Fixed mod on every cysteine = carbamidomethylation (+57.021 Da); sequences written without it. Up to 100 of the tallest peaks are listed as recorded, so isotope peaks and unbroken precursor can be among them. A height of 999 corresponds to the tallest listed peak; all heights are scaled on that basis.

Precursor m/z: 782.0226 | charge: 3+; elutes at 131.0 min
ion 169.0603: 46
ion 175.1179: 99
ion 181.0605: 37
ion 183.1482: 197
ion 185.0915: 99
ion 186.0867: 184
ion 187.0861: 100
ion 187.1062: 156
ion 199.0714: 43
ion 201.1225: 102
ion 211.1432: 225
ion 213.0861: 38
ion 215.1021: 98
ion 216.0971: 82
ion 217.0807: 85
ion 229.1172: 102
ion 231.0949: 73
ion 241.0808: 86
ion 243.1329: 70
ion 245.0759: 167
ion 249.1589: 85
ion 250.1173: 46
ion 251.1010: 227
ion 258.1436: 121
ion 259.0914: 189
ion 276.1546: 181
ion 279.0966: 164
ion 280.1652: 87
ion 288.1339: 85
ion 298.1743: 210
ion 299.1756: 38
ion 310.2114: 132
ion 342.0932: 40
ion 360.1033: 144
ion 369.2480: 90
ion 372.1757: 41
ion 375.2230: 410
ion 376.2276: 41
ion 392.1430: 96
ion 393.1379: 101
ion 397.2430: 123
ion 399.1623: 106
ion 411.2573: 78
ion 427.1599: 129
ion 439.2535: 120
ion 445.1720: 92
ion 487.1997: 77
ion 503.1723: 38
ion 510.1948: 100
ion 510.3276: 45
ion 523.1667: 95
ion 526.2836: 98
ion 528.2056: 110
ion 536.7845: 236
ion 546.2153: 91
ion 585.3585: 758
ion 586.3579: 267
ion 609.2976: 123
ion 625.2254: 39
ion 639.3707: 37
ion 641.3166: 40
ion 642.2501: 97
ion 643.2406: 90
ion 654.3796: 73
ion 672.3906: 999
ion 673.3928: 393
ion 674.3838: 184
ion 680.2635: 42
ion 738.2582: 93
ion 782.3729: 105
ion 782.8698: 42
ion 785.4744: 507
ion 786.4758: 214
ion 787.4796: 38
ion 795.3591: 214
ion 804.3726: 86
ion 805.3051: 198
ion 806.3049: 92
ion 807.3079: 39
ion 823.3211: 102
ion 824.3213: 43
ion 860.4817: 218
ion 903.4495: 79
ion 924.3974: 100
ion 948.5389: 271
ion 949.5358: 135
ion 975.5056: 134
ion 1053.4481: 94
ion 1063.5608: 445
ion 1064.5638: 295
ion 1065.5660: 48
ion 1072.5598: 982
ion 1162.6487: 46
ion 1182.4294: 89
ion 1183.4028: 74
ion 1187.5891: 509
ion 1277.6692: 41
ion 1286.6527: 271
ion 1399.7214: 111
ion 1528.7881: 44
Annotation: 672.3906 -> y6; 585.3585 -> y5; 785.4744 -> y7; 1063.5608 -> y9; 375.2230 -> y3; 673.3928 -> y6 iso1; 1064.5638 -> y9 iso1; 948.5389 -> y8; 586.3579 -> y5 iso1; 786.4758 -> y7 iso1; 298.1743 -> int(LSP); 805.3051 -> b6-18; 259.0914 -> b2; 276.1546 -> y2; 360.1033 -> int(DED); 949.5358 -> y8 iso1; 310.2114 -> int(PIV); 427.1599 -> b3-18; 397.2430 -> int(SPIV); 258.1436 -> y2-18; 439.2535 -> int(PIVE); 528.2056 -> b4-18; 823.3211 -> b6; 393.1379 -> int(NYD); 642.2501 -> b5-18; 523.1667 -> int(YDED); 445.1720 -> b3; 806.3049 -> b6-18 iso1; 546.2153 -> b4; 643.2406 -> b5-17; 1182.4294 -> b9; 280.1652 -> int(LSP-18); 241.0808 -> b2-18; 411.2573 -> int(LSPI); 231.0949 -> a2; 654.3796 -> y6-18; 1065.5660 -> y9 iso2; 1162.6487 -> y10; 824.3213 -> b6 iso1; 376.2276 -> y3 iso1; 1277.6692 -> y11; 342.0932 -> int(DED-18); 807.3079 -> b6-18 iso2; 299.1756 -> int(LSP) iso1; 787.4796 -> y7 iso2
Proposed peptides:
  EEWTNYDEDVDYLSPIVEK: confident
PTMs: none | Monoisotopic mass: 2343.0431 Da | Intensity explained: 53% | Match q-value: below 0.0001

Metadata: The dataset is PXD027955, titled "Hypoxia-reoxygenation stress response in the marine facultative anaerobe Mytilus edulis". Taxonomy: Mytilus edulis. Experimental condition: material: digestive gland mitochondria; extract: phosphoprotein enrichment; treatment: normoxic control. The digest was prepared with trypsin. The instrument used was Q Exactive.